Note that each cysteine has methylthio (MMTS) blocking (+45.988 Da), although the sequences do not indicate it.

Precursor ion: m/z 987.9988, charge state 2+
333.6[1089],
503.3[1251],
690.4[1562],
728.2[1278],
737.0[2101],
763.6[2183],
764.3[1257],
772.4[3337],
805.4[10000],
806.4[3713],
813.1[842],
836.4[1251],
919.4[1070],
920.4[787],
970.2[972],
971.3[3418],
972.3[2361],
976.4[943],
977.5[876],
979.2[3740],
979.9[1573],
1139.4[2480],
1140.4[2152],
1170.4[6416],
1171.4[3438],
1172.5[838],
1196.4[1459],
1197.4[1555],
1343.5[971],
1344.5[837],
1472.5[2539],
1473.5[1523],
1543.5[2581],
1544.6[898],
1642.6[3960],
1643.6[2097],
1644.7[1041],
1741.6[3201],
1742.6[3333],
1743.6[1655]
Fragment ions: [(503.3, "y5"), (836.4, "y8 +GFE"), (1170.4, "y11 +NGY"), (690.4, "b6"), (805.4, "b7 +D"), (919.4, "b8 +N"), (976.4, "b9 +G"), (1139.4, "b10 +Y"), (1196.4, "b11 +G"), (1343.5, "b12 +F"), (1472.5, "b13 +E"), (737.0, "b13^2"), (1543.5, "b14 +A"), (772.4, "b14^2"), (1642.6, "b15 +V"), (1741.6, "b16 +V"), (979.2, "precursor-H2O^2"), (979.9, "precursor-NH3^2"), (806.4, "b7 M+1"), (920.4, "b8 M+1"), (1140.4, "b10 M+1"), (1171.4, "y11 M+1"), (1344.5, "b12 M+1"), (1473.5, "b13 M+1"), (1544.6, "b14 M+1"), (1643.6, "b15 M+1"), (1742.6, "b16 M+1")]
Interpretation: RVVTYADNGYGFEAVVSK, probability 0.99
Mods: none; Calculated mass: 1973.9847 Da; Error: -0.8 ppm; Explained intensity: 78%; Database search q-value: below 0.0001; Organism: Bemisia tabaci; Measured neutral mass: 1973.983 Da

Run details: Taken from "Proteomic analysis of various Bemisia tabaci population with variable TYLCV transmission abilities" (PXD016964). The sample originates from Bemisia tabaci. Adults ground in liquid nitrogen, TCA-acetone precipitation, urea solubilisation, DTT reduction, MMTS blocking, trypsin digestion, SPE desalting; nanoLC C18 on LTQ Orbitrap Velos, top-10 DDA, triplicate injections with blanks. enzyme=trypsin. Spectrometer: LTQ Orbitrap Velos. Fragment m/z values are accurate only to about 0.5.